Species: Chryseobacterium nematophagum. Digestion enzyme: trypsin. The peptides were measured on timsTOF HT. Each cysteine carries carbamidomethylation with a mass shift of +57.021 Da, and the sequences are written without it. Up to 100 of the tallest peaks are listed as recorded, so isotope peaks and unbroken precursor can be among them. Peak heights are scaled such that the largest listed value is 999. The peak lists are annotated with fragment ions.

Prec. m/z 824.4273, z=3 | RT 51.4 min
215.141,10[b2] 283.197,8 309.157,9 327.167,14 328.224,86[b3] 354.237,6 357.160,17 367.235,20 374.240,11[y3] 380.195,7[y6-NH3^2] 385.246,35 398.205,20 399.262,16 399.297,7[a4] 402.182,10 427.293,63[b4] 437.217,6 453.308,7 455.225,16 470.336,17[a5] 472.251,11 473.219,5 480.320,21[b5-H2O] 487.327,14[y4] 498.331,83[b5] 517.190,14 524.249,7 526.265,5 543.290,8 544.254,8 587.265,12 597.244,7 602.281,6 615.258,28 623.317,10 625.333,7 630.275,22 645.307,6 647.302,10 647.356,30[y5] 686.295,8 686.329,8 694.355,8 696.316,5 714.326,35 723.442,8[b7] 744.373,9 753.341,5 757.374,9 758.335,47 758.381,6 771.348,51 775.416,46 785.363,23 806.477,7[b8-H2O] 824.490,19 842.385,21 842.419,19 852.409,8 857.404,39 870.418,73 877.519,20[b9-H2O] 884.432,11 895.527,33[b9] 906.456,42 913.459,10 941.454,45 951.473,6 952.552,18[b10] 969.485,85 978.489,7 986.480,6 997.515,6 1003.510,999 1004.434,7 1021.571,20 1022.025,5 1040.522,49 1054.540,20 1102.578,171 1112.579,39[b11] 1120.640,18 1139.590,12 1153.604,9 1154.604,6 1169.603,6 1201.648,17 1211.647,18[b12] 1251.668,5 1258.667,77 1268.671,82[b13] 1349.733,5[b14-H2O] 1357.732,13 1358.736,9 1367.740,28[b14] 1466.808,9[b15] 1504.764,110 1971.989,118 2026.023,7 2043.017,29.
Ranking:
1. TLIVAPQTAGCVGVVPMQ(+0.98)CLQVK selected as M+1 (very likely)
Modified residues: deamidation on Q18 | Matched intensity: 19% | Species: Chryseobacterium nematophagum | Observed mass: 2470.260 Da (M+1 peak) | Stretches of unproven order: T1-L2, P6-Q7, T8-A9, P16-Q18, Q21-K23